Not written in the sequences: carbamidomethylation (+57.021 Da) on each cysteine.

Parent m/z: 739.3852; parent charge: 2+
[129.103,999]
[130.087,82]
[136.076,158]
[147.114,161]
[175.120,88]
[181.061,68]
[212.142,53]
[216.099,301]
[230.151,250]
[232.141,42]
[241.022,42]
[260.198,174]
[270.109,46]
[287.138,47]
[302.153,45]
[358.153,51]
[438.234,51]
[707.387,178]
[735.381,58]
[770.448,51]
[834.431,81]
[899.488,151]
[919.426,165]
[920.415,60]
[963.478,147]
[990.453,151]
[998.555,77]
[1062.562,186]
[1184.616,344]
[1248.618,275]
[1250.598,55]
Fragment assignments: 129.103 = y1-H2O; 130.087 = y1-NH3; 147.114 = y1; 212.142 = b2-H2O; 230.151 = b2; 260.198 = y2; 707.387 = parent-CH4SO²⁺; 770.448 = y8-CH4SO; 834.431 = y8; 899.488 = y9-CH4SO; 963.478 = y9; 998.555 = y10-CH4SO; 1062.562 = y10; 1184.616 = y12-CH4SO; 1248.618 = y12
Shortlist: {"TKGEVEAEM(+15.99)AGVLK": 0.90}
Mods: oxidation on M9
Elemental formula: C62H108N16O23S
Monoisotopic mass: 1476.7494 Da
Cleavages seen: 6 of 13
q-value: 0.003
Precursor neutral mass: 1476.756 Da
Stretches of unproven order: T1-K2, G3-E4, A7-V12

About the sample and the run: Sample species: Arabidopsis thaliana. Protein cleavage by trypsin. Analysis was carried out on Q Exactive.